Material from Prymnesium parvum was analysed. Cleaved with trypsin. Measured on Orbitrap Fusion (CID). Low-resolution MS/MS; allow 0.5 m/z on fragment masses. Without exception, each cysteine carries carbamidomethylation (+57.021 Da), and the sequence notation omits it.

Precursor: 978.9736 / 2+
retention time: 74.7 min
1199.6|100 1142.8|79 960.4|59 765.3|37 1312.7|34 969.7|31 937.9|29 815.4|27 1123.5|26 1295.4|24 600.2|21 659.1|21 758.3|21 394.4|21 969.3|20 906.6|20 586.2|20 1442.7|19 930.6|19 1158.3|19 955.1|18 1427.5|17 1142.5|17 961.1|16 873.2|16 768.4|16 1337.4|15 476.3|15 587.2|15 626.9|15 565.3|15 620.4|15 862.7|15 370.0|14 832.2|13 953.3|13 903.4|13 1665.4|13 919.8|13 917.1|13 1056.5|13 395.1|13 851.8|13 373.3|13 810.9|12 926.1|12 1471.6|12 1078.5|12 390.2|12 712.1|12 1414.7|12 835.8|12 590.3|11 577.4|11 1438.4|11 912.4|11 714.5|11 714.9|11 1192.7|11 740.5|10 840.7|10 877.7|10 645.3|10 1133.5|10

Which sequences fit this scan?
LVDSDDLGPDDTQAQIVR
Conf.: very strong, 99%

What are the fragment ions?
1199.6 y11, 1142.8 y10, 1312.7 y12, 969.7 precursor-H2O++, 815.4 y7 or b8, 758.3 b7, 586.2 y5, 1442.7 b14, 930.6 y8, 1427.5 y13, 873.2 y16++, 912.4 b9, 714.5 y6, 740.5 b7-H2O, 645.3 b6

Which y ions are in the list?
y5, y6, y8, y10, y11, y12, y13 and y16.

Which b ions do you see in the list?
b6, b7, b9 and b14.

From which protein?
Uncharacterized protein (AB1Y20_007954, A0AB34IV81), residues 234 to 251.

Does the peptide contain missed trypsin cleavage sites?
There are none.